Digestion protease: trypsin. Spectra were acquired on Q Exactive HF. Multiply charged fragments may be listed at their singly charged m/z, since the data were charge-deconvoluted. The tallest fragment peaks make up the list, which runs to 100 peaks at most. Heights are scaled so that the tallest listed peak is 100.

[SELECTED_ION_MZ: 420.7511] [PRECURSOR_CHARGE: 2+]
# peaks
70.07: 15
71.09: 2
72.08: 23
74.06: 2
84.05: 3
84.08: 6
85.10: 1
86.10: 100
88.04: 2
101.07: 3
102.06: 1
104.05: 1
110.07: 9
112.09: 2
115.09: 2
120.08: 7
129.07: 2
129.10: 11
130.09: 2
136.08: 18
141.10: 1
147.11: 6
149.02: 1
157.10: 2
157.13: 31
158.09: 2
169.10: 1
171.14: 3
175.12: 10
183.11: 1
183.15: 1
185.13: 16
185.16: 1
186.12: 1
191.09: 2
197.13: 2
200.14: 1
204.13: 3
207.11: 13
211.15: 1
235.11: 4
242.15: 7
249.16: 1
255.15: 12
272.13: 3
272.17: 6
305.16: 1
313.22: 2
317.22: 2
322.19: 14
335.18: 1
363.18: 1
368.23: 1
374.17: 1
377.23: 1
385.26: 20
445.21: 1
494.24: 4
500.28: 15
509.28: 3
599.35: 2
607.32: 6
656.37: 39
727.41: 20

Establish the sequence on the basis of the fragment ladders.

Precursor m/z 420.7511, charge 2+, neutral mass 839.488 Da.

y-ion series, C-terminus onward, starting at 19.018 (water plus a proton):
y1 175.12: +156.10 = R
y2 272.17: +97.05 = P
y3 385.26: +113.09 = L/I
y4 500.28: +115.02 = D
y5 599.35: +99.07 = V
y6 656.37: +57.02 = G
y7 727.41: +71.04 = A
MH+ - last y ion: 113.08 = L/I

b series, read from the N-terminus, starting from a proton (1.007):
b2 185.13: +184.12 = a gap that fits A + L/I (order open)
b3 242.15: +57.02 = G

The peptide in the match is LAGVDLPR, at 839.487 Da by calculation. The ladders do not distinguish L from I.

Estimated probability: 99%
Matched peaks: 175.12 [y(1)] | 272.17 [y(2)] | 385.26 [y(3)] | 500.28 [y(4)] | 599.35 [y(5)] | 656.37 [y(6)] | 727.41 [y(7)] | 185.13 [b(2)] | 242.15 [b(3)] | 158.09 [y(1)-NH3] | 255.15 [y(2)-NH3] | 368.23 [y(3)-NH3] | 157.13 [a(2)] | 101.07 [int AG-CO] | 129.07 [int AG] | 129.10 [int GV-CO] | 157.10 [int GV] | 183.15 [int LP-CO] | 211.15 [int LP] | 272.13 [int GVD] | 70.07 [imm. P] | 72.08 [imm. V] | 86.10 [imm. L/I] | 88.04 [imm. D] | 112.09 [imm. R-NH3]